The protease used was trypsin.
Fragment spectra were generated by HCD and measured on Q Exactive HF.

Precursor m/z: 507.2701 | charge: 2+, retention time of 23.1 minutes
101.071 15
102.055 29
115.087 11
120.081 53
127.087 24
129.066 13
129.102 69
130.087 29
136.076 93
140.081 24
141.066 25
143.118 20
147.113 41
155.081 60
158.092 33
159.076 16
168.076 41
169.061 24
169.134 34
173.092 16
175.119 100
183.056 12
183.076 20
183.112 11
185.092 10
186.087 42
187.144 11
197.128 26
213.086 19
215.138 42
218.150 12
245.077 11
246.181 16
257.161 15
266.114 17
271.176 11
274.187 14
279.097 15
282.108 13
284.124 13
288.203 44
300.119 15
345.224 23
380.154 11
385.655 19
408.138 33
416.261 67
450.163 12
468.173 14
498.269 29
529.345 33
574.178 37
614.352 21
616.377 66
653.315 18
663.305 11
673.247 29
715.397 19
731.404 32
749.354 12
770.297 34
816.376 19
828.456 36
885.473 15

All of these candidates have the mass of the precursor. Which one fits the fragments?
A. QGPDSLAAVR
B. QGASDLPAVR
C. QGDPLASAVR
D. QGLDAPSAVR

QGPDSLAAVR, candidate A. b and y ions matched to peaks: 10 for A, 6 for B, 7 for C and 6 for D.

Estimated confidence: 0.99
Fragment ions: 101.07 = a1, 158.09 = a2, 168.08 = b2-H2O, 169.06 = b2-NH3, 175.12 = y1, 186.09 = b2, 257.16 = y2-NH3, 266.11 = b3-NH3, 274.19 = y2, 282.11 = int. PDS-H2O, 300.12 = int. PDS, 345.22 = y3, 380.15 = b4-H2O, 416.26 = y4, 468.17 = b5-NH3, 498.27 = parent-H2O 2+, 529.35 = y5, 616.38 = y6, 731.40 = y7, 828.46 = y8, 885.47 = y9